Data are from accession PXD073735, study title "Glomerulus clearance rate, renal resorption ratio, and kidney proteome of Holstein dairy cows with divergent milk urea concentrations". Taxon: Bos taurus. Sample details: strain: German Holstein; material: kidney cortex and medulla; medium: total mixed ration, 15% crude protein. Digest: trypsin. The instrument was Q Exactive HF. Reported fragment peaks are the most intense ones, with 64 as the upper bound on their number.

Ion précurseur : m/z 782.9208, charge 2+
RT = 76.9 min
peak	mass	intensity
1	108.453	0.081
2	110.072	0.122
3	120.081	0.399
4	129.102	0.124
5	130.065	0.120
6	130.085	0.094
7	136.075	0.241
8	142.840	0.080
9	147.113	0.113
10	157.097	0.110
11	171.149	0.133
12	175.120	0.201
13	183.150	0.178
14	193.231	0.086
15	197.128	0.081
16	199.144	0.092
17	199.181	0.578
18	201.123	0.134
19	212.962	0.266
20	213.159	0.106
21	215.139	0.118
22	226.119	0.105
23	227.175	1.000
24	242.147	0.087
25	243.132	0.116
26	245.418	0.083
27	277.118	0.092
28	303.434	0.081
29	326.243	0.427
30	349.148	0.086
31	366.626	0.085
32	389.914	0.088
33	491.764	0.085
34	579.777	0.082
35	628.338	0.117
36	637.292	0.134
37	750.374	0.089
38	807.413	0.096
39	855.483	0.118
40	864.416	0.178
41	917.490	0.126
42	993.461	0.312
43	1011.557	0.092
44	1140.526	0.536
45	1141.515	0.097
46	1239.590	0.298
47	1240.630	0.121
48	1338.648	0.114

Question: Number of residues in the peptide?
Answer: Peptide length = 13 residues.

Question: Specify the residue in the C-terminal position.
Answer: Lysine [K].

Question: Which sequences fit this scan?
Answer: LLVVFENINDNFK, almost certain

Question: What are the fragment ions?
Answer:
120.081  imm F
129.102  y1-H2O
130.085  y1-NH3
147.113  y1
171.149  int. VV-CO
199.144  int. VV
199.181  a2
213.159  int. LV
227.175  b2
277.118  int. FE
326.243  b3
637.292  y5
750.374  y6
864.416  y7
993.461  y8
1140.526  y9
1239.590  y10

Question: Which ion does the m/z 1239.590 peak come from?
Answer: The peak at m/z 1239.590 belongs to y10, i.e. the last 10 residues (VFENINDNFK), charge 1+.

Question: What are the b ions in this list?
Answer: b2 and b3.